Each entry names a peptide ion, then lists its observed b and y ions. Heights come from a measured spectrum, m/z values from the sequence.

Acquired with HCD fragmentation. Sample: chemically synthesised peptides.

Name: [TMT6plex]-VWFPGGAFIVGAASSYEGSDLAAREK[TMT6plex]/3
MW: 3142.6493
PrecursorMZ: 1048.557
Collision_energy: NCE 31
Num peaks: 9
329.24 75 b1
376.28 25 y1
458.79 75 y6++
515.32 50 b2
588.33 25 y9++
662.39 100 b3
944.52 25 b7
1091.59 50 b8
1241.64 50 y23++

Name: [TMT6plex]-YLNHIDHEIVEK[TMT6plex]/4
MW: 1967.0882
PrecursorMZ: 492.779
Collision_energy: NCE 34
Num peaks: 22
302.70 1 y3++
374.87 11 b7+++
376.28 59 y1
379.21 21 b4++
393.23 12 b1
417.88 13 b8+++
435.76 6 b5++
455.58 2 b9+++
492.29 58 y6++
493.27 56 b6++
505.32 100 y2
506.32 33 b2
561.80 58 b7++
604.39 61 y3
620.36 32 b3
626.32 55 b8++
682.86 5 b9++
717.47 6 y4
757.42 18 b4
846.51 2 y5
870.50 11 b5
985.53 18 b6

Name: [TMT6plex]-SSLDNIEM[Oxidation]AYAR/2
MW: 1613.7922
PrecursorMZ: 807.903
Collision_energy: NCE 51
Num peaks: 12
175.12 65 y1
246.16 12 y2
317.20 30 b1
404.23 37 b2
409.22 8 y3
480.26 14 y4
517.32 20 b3
606.29 3 y10++
632.35 100 b4
746.39 76 b5
859.47 9 b6
988.51 5 b7

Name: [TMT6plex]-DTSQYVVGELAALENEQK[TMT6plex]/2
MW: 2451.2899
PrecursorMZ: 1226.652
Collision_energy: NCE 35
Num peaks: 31
345.20 27 b1
376.28 35 y1
446.24 16 b2
504.33 33 y2
533.28 19 b3
661.34 60 b4
747.42 39 y4
824.40 94 b5
876.46 33 y5
896.49 3 y14++
923.47 100 b6
989.55 31 y6
1022.54 72 b7
1060.58 38 y7
1079.56 17 b8
1131.62 40 y8
1208.60 44 b9
1244.70 29 y9
1321.68 25 b10
1373.75 12 y10
1392.72 25 b11
1430.77 71 y11
1463.76 20 b12
1529.84 42 y12
1576.84 9 b13
1628.91 18 y13
1705.88 6 b14
1791.97 11 y14
1819.93 2 b15
1920.03 3 y15
1948.97 4 b16

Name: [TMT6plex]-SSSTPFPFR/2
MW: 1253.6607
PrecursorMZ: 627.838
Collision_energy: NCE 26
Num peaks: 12
175.12 58 y1
317.20 25 b1
404.23 8 b2
419.24 18 y3
491.27 9 b3
592.31 54 b4
663.36 24 y5
764.41 11 y6
836.44 100 b6
851.44 10 y7
938.47 17 y8
1080.56 37 b8

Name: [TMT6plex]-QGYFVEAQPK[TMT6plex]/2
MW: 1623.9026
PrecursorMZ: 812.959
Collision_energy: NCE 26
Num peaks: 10
358.23 17 b1
473.33 100 y2
672.42 17 y4
725.38 17 b4
801.47 17 y5
824.45 17 b5
953.49 17 b6
1024.53 17 b7
1152.59 50 b8
1267.69 17 y9

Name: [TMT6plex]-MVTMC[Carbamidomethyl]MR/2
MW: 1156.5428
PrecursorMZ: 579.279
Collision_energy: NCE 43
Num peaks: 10
175.12 100 y1
306.16 18 y2
361.21 51 b1
460.28 57 b2
466.19 8 y3
561.33 88 b3
597.23 11 y4
692.37 37 b4
797.35 16 y6
852.40 11 b5

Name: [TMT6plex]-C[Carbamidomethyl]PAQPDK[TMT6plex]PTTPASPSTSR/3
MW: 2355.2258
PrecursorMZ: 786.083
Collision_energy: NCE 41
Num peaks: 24
175.12 23 y1
262.15 5 y2
390.20 100 b1
487.25 8 b2
547.28 17 y5
558.29 27 b3
628.35 18 b7++
634.32 9 y6
686.35 37 b4
705.35 6 y7
727.40 4 b9++
729.91 45 y12++
777.92 7 b10++
802.41 35 y8
835.95 17 y14++
861.97 3 b12++
898.43 27 b6
899.98 3 y15++
903.45 8 y9
905.48 3 b13++
984.02 9 y17++
1004.50 6 y10
1101.55 35 y11
1670.89 2 y14